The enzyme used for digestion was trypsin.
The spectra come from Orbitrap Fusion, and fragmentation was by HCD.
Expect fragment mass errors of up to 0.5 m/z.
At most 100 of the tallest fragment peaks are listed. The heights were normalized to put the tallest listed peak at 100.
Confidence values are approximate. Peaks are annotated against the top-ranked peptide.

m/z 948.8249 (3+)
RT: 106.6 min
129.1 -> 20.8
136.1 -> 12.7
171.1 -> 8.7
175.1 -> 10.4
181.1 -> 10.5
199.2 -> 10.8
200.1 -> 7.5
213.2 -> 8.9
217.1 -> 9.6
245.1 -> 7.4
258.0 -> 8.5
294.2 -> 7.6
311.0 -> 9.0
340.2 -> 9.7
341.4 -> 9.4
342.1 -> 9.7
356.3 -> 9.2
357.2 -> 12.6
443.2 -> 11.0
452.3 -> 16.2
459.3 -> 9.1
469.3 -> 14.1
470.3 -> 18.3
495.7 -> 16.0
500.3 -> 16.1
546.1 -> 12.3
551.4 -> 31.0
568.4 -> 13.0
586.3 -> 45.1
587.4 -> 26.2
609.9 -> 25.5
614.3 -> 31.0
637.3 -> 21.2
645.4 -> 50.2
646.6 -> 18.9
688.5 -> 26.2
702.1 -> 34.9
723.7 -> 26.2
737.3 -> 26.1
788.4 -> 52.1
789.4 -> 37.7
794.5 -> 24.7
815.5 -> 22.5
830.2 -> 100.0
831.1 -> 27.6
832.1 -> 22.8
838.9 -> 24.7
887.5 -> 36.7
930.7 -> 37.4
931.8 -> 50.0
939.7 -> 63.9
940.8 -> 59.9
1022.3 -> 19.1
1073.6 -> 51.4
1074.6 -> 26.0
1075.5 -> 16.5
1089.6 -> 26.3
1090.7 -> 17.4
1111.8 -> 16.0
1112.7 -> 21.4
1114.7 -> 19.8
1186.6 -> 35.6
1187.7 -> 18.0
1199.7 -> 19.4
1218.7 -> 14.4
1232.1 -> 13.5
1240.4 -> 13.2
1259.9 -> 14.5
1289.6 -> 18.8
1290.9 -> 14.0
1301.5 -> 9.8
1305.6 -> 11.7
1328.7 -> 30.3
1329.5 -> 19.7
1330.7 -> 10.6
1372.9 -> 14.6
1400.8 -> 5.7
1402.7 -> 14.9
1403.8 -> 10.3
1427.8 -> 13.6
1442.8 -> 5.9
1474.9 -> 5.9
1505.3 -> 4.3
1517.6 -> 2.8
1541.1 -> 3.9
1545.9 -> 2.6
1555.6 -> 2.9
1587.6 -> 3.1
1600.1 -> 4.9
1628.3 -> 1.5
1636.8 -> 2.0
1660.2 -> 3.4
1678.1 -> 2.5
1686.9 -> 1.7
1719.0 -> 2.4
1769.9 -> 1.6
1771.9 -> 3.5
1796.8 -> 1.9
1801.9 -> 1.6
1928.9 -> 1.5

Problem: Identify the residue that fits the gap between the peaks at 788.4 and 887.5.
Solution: A difference of 99.1 is observed; it matches valine (V), residue mass 99.1.

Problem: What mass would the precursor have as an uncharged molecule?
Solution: 2843.453 Da; that is (m/z − 1.00728) times 3.

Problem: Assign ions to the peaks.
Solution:
| m/z | ion |
|---|---|
| 830.2 | b16++ |
| 788.4 | y8 |
| 1073.6 | y11 |
| 645.4 | b12++ |
| 887.5 | y9 |
| 1186.6 | y12 |
| 702.1 | b13++ |
| 614.3 | y6 |
| 1089.6 | b10 |
| 737.3 | b14++ |
| 1074.6 | y11 M+1 |
| 609.9 | b11++ |
| 794.5 | b15++ |
| 1289.6 | b12 |
| 1187.7 | y12 M+1 |
| 1090.7 | b10 M+1 |
| 500.3 | y5 |
| 495.7 | b9++ |
| 1402.7 | b13 |
| 1218.7 | b11 |
| 546.1 | b5-NH3 |
| 443.2 | y4 |
| 199.2 | b2-NH3 |
| 175.1 | y1 |
| 1403.8 | b13 M+1 |
| 1442.8 | y15 |
| 1771.9 | b17 |
| 1587.6 | b15 |

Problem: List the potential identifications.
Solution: NTFAERLSAVEAIANAISVVSSNGPGNR (98%)

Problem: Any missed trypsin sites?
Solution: Yes; the enzyme missed 1, after R6.

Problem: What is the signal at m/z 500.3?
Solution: It is y5 at m/z 500.3: the last 5 residues (GPGNR), charge 1+.

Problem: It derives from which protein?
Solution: E3 ubiquitin-protein ligase UBR5 (UBR5, O95071), residues 950 to 977.